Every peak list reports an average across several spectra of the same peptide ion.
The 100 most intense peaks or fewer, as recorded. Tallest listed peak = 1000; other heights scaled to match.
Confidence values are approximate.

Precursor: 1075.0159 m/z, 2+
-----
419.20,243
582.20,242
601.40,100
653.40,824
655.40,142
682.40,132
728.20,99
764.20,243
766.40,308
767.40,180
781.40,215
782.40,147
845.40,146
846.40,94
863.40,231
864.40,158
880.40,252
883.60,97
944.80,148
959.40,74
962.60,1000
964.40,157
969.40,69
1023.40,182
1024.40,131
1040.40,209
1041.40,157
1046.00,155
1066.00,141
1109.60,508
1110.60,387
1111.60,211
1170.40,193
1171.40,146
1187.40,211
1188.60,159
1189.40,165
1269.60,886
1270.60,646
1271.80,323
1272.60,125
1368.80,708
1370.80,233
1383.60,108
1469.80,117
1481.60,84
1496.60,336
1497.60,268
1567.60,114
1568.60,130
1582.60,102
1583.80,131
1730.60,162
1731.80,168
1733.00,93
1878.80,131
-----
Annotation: y3 +FPR at 419.20, y4 +Y at 582.20, y5 +A at 653.40, y6 +I at 766.40, y8 +PV at 962.60, y9 +F at 1109.60, y10 +C(+57.02) at 1269.60, y11 +V at 1368.80, y13 +DV at 1582.60, b6 at 682.40, b7 +V at 781.40, b8 +V at 880.40, b9 +C(+57.02) at 1040.40, b10 +F at 1187.40, b12 +PV at 1383.60, b13 +I at 1496.60, b14 +A at 1567.60, b15 +Y at 1730.60, b7-NH3 at 764.20, b8-NH3 at 863.40, b9-NH3 at 1023.40, b10-NH3 at 1170.40, precursor-H2O^2 at 1066.00, y6 iso1 at 767.40, b8-NH3 iso1 at 864.40, b9-NH3 iso1 at 1024.40, b9 iso1 at 1041.40, y9 iso1 at 1110.60, b10-NH3 iso1 at 1171.40, b10 iso1 at 1188.60, y10 iso1 at 1270.60, b13 iso1 at 1497.60, b14 iso1 at 1568.60
Shortlist:
1. NFSM(+15.99)ADVVC(+57.02)FPVIAYFPR, 99%
Mods: oxidation on M4 and carbamidomethylation on C9
Molecular formula: C100H145N23O26S2

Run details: Species: Danio rerio. Fragmentation was carried out by CID. The fragment scans are low resolution (about ±0.5 m/z).